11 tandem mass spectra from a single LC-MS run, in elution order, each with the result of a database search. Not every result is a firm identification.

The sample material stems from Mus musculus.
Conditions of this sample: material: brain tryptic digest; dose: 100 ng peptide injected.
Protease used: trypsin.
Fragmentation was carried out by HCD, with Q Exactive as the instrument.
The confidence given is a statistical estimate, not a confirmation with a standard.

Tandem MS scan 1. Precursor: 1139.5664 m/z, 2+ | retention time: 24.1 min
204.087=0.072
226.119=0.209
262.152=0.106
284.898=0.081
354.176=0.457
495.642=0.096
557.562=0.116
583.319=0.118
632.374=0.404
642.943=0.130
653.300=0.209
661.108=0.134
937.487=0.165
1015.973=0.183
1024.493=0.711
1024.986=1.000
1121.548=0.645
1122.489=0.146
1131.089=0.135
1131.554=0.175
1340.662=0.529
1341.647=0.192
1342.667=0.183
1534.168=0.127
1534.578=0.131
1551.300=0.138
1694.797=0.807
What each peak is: {"226.119": "internal PAG", "262.152": "y2", "583.319": "b5", "937.487": "b9", "1015.973": "y19-NH3²⁺", "1024.493": "y19²⁺", "1024.986": "y19²⁺ M+1", "1340.662": "y12", "1694.797": "y16"}
Call: TKPQQPAGEPATQEQPTPESR picked at isotope +1
Confidence: 35%
Competing matches: nothing close

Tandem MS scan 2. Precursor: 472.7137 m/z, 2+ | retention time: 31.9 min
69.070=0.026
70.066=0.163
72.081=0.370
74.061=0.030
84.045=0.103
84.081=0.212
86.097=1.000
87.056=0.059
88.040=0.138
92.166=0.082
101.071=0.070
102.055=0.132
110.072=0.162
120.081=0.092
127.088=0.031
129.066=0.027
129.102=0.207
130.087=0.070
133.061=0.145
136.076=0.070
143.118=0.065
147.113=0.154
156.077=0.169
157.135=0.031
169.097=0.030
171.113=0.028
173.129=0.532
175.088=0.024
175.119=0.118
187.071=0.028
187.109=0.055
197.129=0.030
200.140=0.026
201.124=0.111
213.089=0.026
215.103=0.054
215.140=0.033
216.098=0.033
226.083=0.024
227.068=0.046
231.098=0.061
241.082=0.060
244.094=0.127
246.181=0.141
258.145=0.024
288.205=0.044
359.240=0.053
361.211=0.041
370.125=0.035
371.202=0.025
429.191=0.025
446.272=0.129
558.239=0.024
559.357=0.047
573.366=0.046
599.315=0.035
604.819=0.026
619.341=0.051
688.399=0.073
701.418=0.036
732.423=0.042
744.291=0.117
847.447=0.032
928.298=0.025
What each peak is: {"84.045": "imm(E-H2O)", "86.097": "imm(L/I)", "102.055": "imm(E)", "110.072": "imm(H)", "156.077": "y1", "173.129": "a2", "201.124": "b2", "258.145": "b3", "429.191": "y3", "558.239": "y4", "744.291": "y6"}
Call: SLGEESWH
Confidence: 45%
Competing matches: nothing close

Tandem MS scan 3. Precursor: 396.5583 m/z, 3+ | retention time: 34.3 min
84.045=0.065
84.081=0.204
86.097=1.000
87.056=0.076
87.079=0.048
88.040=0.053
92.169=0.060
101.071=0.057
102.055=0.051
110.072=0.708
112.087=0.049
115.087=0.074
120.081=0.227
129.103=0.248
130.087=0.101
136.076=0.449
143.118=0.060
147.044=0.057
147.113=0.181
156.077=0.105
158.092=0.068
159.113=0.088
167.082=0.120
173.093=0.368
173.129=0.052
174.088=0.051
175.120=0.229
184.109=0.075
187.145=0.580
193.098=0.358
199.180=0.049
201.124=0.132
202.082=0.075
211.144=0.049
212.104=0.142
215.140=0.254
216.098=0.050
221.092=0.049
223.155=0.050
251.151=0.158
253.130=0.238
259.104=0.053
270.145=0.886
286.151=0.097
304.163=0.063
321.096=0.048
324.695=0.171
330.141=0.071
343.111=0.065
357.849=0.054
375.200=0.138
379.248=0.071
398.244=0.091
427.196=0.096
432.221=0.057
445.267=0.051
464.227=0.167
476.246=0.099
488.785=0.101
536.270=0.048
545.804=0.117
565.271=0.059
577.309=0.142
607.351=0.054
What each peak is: {"84.081": "imm(K-NH3)", "86.097": "imm(L/I)", "87.056": "imm(N)", "110.072": "imm(H)", "173.093": "y2", "184.109": "a2", "212.104": "b2", "216.098": "internal SGA", "259.104": "internal NSG", "270.145": "y3", "324.695": "y6²⁺", "330.141": "internal NSGA", "379.248": "internal HLK", "398.244": "y4", "427.196": "b5", "445.267": "y9²⁺", "488.785": "y10²⁺", "545.804": "y11²⁺"}
Call: PNSGAIHLKPPG
Confidence: 99%
Competing matches: nothing close
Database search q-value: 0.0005; From protein: PHD finger protein 24 (Phf24, Q80TL4); Stretches of unproven order: G4-A5, H7-L8, P11-G12

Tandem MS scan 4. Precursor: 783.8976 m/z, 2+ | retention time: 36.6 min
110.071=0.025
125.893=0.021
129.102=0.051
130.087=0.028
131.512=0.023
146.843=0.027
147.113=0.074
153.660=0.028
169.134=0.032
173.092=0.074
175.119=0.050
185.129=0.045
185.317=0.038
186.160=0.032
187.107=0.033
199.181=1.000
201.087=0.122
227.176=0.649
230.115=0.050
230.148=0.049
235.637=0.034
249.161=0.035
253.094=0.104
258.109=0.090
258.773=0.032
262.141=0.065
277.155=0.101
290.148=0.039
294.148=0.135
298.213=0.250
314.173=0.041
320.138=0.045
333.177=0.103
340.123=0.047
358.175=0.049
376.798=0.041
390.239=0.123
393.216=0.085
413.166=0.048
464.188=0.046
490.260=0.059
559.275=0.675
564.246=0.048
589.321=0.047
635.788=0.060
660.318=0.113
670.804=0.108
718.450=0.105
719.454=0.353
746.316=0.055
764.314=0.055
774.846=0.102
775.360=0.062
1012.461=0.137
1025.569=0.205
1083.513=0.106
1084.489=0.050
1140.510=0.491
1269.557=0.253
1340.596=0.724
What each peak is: {"129.102": "y1-H2O", "130.087": "y1-NH3", "147.113": "y1", "173.092": "internal AE-CO", "185.129": "internal IA", "199.181": "a2", "201.087": "internal AE", "227.176": "b2", "258.109": "internal AEG", "262.141": "y2", "298.213": "b3", "314.173": "internal IAE", "333.177": "y3", "413.166": "internal PEAD", "559.275": "y5", "660.318": "y6", "670.804": "y14²⁺", "1012.461": "y10", "1083.513": "y11", "1140.510": "y12", "1269.557": "y13", "1340.596": "y14"}
Call: IIAEGAN(-17.03)GPTTPEADK
Confidence: 70%
Competing matches: nothing close

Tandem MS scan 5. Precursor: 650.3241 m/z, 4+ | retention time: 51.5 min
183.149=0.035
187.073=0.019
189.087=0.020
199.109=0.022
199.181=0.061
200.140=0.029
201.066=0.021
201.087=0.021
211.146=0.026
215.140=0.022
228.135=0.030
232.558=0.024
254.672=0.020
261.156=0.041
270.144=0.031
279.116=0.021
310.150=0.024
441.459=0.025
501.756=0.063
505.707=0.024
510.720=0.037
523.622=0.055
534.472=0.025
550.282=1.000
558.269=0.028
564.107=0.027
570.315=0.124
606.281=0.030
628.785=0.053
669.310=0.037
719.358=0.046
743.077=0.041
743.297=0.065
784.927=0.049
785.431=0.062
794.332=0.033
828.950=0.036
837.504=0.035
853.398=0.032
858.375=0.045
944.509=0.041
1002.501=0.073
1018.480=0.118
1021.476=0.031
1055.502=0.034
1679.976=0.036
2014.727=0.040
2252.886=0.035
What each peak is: {"189.087": "b2", "261.156": "y2", "505.707": "b10-H2O²⁺", "523.622": "y14³⁺", "606.281": "y5", "719.358": "y6", "743.297": "b7", "784.927": "y14²⁺", "785.431": "y14²⁺ M+1", "1018.480": "y9"}
Call: TSSDHTNPTSPLLVKPSDLSEENK picked at isotope +2
Confidence: 85%
Competing matches: nothing close
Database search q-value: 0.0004; From protein: RalBP1-associated Eps domain-containing protein 1 (Reps1, O54916); Stretches of unproven order: T1-S2, S3-N7, P8-S10, P11-K15, P16-D18, S20-E22, N23-K24

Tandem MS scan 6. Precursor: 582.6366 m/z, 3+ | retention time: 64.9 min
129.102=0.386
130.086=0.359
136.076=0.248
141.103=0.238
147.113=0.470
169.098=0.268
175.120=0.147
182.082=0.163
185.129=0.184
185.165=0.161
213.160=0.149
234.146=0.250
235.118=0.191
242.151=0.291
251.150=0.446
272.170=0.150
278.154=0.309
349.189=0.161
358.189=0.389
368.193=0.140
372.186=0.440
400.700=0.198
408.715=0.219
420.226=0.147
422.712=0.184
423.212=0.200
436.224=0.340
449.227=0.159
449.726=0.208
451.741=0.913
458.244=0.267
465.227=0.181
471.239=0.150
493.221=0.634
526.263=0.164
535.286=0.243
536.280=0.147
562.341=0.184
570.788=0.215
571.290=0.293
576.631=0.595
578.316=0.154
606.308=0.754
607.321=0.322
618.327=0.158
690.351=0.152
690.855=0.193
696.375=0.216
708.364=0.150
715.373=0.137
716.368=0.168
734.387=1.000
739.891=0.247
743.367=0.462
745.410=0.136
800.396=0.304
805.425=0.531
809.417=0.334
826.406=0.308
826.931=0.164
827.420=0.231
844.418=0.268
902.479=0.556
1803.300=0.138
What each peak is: {"129.102": "y1-H2O", "130.086": "y1-NH3", "141.103": "internal PA-CO", "147.113": "y1", "169.098": "internal PA", "185.165": "internal IV-CO", "213.160": "internal IV", "242.151": "internal AAV", "251.150": "internal HI", "278.154": "y2", "349.189": "y3", "368.193": "internal PAGAA", "372.186": "b6²⁺", "422.712": "b7²⁺", "423.212": "b7²⁺ M+1", "436.224": "y4", "451.741": "y10²⁺", "465.227": "a4", "471.239": "b8²⁺", "493.221": "b4", "526.263": "b10-H2O²⁺", "535.286": "y5", "570.788": "b11²⁺", "571.290": "b11²⁺ M+1", "576.631": "precursor-H2O³⁺", "578.316": "a5", "606.308": "b5", "618.327": "y13-H2O²⁺", "690.351": "b14-H2O²⁺", "690.855": "b14-H2O²⁺ M+1", "715.373": "a6", "716.368": "y8-H2O", "734.387": "y8", "743.367": "b6", "745.410": "y15²⁺", "800.396": "b16²⁺", "805.425": "y9", "826.406": "b7-H2O", "844.418": "b7", "902.479": "y10"}
Call: C(+39.99)IVHIHTPAGAAVSAMK
Confidence: 70%
Competing matches: nothing close

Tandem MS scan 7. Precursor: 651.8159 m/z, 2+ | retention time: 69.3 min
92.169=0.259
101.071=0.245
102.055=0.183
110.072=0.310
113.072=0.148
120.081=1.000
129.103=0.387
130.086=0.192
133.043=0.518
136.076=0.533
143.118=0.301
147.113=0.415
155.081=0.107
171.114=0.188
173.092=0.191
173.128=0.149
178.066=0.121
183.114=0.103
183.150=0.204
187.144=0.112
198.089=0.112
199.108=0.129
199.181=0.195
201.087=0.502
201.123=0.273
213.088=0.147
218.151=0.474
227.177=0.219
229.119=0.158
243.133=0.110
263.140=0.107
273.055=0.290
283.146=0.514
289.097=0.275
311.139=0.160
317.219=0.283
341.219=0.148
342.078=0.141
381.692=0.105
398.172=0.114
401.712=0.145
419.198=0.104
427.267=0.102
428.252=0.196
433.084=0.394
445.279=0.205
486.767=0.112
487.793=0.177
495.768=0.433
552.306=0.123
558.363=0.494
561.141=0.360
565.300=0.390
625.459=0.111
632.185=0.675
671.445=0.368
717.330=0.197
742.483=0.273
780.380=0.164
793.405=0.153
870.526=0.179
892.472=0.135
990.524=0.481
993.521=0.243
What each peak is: {"101.071": "imm(Q)", "102.055": "imm(E)", "129.103": "y1-H2O", "130.086": "y1-NH3", "133.043": "imm(C(cam))", "147.113": "y1", "201.123": "y2-NH3", "218.151": "y2", "273.055": "b2", "317.219": "y3", "341.219": "internal LQV", "427.267": "y8-NH3²⁺", "428.252": "y4-NH3", "433.084": "b3", "445.279": "y4", "558.363": "y5", "561.141": "b4", "632.185": "b5", "671.445": "y6", "742.483": "y7"}
Call: C(+39.99)EC(+57.02)QALLQVAK
Confidence: 75%
Competing matches: nothing close

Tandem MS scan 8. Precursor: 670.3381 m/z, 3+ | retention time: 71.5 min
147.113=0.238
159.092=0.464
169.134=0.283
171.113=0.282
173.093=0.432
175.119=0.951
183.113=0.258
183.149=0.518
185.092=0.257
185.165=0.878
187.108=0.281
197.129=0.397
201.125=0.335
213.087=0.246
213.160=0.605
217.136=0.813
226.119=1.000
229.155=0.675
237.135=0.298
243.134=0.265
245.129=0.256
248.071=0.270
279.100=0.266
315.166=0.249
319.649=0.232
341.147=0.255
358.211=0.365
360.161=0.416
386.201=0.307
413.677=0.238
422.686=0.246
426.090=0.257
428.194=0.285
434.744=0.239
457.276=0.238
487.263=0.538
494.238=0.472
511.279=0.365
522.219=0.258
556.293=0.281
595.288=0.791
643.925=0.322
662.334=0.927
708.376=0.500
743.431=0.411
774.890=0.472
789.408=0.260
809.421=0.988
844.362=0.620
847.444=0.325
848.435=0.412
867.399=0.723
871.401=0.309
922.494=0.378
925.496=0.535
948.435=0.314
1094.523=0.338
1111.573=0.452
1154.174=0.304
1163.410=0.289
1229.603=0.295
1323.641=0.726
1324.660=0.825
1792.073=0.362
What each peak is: {"159.092": "imm(W)", "175.119": "y1", "185.165": "a2", "213.160": "b2", "341.147": "internal QPD", "358.211": "internal PFL", "434.744": "y7²⁺", "511.279": "y4", "556.293": "y9²⁺", "662.334": "y11²⁺", "774.890": "y13²⁺", "925.496": "y8", "1111.573": "y9"}
Call: LVC(+57.02)SPQPDWGPFLAQHR picked at isotope +1
Confidence: 99%
Competing matches: nothing close
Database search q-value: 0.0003; From protein: Sodium- and chloride-dependent glycine transporter 2 (Slc6a5, Q761V0); Stretches of unproven order: L1-V2, C3-S4, P5-Q6, P7-D8, P11-L13, A14-H16

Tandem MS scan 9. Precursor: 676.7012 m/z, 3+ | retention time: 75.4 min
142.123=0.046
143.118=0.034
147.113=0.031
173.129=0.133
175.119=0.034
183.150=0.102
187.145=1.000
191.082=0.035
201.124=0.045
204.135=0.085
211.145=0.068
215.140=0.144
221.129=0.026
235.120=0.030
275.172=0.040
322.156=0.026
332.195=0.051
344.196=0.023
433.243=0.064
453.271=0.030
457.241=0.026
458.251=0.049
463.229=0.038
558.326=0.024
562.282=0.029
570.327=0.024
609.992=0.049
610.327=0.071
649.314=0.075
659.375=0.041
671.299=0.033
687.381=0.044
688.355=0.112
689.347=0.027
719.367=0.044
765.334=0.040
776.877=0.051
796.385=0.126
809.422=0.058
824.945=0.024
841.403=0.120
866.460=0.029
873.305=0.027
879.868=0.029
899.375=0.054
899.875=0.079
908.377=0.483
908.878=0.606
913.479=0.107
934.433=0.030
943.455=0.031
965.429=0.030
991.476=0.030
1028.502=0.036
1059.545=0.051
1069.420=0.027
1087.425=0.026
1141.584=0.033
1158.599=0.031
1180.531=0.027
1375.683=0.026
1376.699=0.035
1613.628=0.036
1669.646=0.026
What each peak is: {"173.129": "a2", "175.119": "y1", "201.124": "b2", "344.196": "y6²⁺", "457.241": "y8²⁺", "609.992": "y16³⁺", "610.327": "y16³⁺ M+1", "687.381": "y6", "688.355": "y12²⁺", "809.422": "y14²⁺", "913.479": "y8", "1028.502": "y9", "1141.584": "y10", "1375.683": "y12"}
Call: TVPLLEPHLDPEAAEQIR
Confidence: 90%
Competing matches: nothing close
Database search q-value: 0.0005; From protein: Protein phosphatase 1 regulatory subunit 1A (Ppp1r1a, Q9ERT9); Stretches of unproven order: T1-V2, P3-L4, L5-E6, P7-H8, P11-E12, A13-I17

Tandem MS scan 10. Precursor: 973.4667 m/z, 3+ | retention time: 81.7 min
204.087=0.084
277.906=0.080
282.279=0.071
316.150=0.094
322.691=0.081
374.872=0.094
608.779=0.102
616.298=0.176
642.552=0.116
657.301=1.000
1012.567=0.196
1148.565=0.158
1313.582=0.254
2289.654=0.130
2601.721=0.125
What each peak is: nothing assigned
Call: none found

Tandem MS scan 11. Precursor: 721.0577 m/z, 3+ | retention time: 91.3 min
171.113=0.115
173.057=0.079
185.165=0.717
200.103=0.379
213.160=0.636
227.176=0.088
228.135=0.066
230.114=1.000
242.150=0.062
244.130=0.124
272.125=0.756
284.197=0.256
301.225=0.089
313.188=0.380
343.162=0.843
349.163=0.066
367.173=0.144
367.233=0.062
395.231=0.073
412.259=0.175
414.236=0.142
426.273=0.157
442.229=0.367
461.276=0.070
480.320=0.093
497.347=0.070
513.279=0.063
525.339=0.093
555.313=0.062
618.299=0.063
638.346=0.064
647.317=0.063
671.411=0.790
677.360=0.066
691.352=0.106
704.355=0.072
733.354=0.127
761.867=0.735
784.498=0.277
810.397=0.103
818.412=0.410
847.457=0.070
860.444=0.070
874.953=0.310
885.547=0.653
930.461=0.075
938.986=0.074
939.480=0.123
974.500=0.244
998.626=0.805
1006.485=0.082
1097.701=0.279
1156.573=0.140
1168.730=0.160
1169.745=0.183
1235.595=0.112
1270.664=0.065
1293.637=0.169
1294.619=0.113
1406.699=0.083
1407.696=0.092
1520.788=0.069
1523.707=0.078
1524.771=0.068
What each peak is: {"185.165": "a2", "213.160": "b2", "313.188": "internal QAL", "395.231": "b4-NH3", "412.259": "b4", "497.347": "a5", "525.339": "b5", "733.354": "y6-H2O", "818.412": "y14²⁺", "874.953": "y15²⁺", "974.500": "y17²⁺"}
Call: IVQALNANVWSNVVM(+15.99)KSDR picked at isotope +1
Confidence: 25%
Competing matches: nothing close